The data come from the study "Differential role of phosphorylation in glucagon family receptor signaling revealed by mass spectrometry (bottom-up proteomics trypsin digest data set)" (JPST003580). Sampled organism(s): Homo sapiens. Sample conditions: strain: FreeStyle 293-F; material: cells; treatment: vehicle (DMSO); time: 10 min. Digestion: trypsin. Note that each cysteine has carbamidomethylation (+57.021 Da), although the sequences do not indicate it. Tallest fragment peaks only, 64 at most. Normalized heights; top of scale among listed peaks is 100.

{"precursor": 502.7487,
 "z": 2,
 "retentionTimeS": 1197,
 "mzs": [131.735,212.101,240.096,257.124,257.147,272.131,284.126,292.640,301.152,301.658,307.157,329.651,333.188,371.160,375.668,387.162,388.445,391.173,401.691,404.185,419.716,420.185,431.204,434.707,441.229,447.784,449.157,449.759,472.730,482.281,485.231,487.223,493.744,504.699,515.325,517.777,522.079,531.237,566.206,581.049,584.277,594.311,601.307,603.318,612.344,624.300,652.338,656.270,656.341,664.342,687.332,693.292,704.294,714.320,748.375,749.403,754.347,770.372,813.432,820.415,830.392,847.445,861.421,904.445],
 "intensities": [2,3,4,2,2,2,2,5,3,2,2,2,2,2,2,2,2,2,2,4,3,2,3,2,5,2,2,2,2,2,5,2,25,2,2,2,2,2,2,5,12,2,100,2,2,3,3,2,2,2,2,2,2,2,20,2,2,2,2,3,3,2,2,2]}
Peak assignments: no assignments
Suggested sequence: no peptide assigned
Observed mass: 1003.483 Da